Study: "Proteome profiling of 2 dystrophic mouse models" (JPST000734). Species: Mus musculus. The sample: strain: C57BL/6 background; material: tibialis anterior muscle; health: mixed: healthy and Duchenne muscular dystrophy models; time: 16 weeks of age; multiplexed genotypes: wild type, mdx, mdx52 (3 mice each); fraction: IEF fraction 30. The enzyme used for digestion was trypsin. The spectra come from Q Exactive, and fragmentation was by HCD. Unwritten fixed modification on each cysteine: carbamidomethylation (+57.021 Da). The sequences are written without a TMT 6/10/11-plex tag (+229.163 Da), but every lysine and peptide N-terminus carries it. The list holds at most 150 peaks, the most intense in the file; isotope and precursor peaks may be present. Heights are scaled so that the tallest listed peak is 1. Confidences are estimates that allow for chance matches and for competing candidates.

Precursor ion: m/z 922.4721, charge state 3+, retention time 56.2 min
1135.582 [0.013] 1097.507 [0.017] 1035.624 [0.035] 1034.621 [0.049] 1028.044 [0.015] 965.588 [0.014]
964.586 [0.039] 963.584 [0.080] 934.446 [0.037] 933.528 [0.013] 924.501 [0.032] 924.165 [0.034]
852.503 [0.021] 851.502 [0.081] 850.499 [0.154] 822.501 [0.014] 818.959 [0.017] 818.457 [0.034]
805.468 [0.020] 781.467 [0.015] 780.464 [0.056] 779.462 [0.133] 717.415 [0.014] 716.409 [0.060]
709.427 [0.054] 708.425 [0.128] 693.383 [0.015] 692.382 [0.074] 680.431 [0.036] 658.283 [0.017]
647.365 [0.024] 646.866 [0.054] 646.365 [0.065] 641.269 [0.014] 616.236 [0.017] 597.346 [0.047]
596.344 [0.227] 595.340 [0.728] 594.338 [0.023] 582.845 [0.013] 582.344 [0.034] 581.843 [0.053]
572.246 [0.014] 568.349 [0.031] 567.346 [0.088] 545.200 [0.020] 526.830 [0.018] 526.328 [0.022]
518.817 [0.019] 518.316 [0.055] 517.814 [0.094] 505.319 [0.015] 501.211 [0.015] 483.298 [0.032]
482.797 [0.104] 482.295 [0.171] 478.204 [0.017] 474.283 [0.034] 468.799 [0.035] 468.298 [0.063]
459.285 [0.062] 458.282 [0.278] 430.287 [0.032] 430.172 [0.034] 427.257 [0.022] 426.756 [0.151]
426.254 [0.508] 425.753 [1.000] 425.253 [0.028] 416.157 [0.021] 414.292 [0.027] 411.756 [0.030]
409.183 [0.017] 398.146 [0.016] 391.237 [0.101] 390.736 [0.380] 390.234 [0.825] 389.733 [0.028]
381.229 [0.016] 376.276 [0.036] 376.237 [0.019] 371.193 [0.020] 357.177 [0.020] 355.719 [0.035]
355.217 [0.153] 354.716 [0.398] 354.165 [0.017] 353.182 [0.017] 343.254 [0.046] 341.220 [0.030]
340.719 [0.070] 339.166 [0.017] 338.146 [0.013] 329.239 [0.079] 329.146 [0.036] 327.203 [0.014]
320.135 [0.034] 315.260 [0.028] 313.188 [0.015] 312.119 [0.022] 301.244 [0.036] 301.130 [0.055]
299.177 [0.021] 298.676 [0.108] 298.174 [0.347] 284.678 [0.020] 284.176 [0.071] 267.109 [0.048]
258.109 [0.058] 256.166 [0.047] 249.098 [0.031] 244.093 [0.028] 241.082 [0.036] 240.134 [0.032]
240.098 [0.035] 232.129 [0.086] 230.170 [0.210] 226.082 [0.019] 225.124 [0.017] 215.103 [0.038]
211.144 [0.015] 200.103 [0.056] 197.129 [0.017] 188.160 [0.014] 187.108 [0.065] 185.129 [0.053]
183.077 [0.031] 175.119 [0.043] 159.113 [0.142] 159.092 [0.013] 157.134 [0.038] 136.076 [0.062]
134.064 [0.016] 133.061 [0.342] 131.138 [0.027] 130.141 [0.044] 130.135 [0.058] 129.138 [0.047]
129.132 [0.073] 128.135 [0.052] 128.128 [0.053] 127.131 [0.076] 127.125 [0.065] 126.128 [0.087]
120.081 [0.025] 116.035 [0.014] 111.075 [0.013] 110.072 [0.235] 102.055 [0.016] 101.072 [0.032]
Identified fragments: 133.06 = y1 | 232.13 = y2 | 329.24 = b1 | 458.28 = b2 | 595.34 = b3 | 298.17 = b3^2+ | 708.43 = b4 | 354.72 = b4^2+ | 779.46 = b5 | 390.23 = b5^2+ | 850.50 = b6 | 425.75 = b6^2+ | 963.58 = b7 | 482.30 = b7^2+ | 1034.62 = b8 | 517.81 = b8^2+ | 581.84 = b9^2+ | 646.37 = b10^2+ | 116.04 = y1-NH3 | 215.10 = y2-NH3 | 381.23 = b5-H2O^2+ | 301.24 = a1 | 430.29 = a2 | 567.35 = a3 | 680.43 = a4 | 822.50 = a6 | 157.13 = int. IA-CO | 159.11 = int. SV-CO | 185.13 = int. IA | 187.11 = int. SV | 200.10 = int. AQ | 226.08 = int. NE-H2O | 240.10 = int. QE-H2O | 244.09 = int. NE | 249.10 = int. EH-H2O | 256.17 = int. IAA | 258.11 = int. QE | 267.11 = int. EH | 301.13 = int. YH | 313.19 = int. LAQ | 320.14 = int. HEA-H2O | 327.20 = int. AALA | 329.15 = int. AQE | 338.15 = int. HEA | 339.17 = int. ELN-H2O | 353.18 = int. QEL-H2O | 357.18 = int. ELN | 371.19 = int. QEL | 409.18 = int. HEAA | 416.16 = int. DYH | 430.17 = int. YHE | 501.21 = int. YHEA | 545.20 = int. DYHE | 101.07 = immonium Q | 102.06 = immonium E | 110.07 = immonium H | 136.08 = immonium Y | 230.17 = intact tag | 126.13 = reporter | 127.13 = reporter | 127.13 = reporter | 128.13 = reporter | 128.14 = reporter | 129.13 = reporter | 129.14 = reporter | 130.14 = reporter | 130.14 = reporter | 131.14 = reporter | 111.08 = immonium H iso1 | 134.06 = y1 iso1 | 298.68 = b3^2+ iso1 | 299.18 = b3^2+ iso2 | 355.22 = b4^2+ iso1 | 355.72 = b4^2+ iso2 | 390.74 = b5^2+ iso1 | 391.24 = b5^2+ iso2 | 426.25 = b6^2+ iso1 | 426.76 = b6^2+ iso2 | 427.26 = b6^2+ iso3 | 459.29 = b2 iso1 | 482.80 = b7^2+ iso1 | 483.30 = b7^2+ iso2 | 518.32 = b8^2+ iso1 | 518.82 = b8^2+ iso2 | 568.35 = a3 iso1 | 582.34 = b9^2+ iso1 | 582.85 = b9^2+ iso2 | 596.34 = b3 iso1 | 597.35 = b3 iso2 | 646.87 = b10^2+ iso1 | 647.37 = b10^2+ iso2 | 709.43 = b4 iso1 | 780.46 = b5 iso1 | 781.47 = b5 iso2 | 851.50 = b6 iso1 | 852.50 = b6 iso2 | 964.59 = b7 iso1 | 965.59 = b7 iso2 | 1035.62 = b8 iso1
Proposed peptides:
- VEHIAALAQELNELDYHEAASVN 99%
Modifications: only the fixed ones; Molecular formula: C118[13C]4H190N31[15N]O41; Monoisotopic mass: 2764.3871 Da; Matched intensity: 88%; Backbone bonds with an ion: 12 of 22; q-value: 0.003; Protein's organism: Mus musculus; Precursor neutral mass: 2764.394 Da; Cleavage: one end was not made by the enzyme; Order not fixed by the main ion series: L11-S21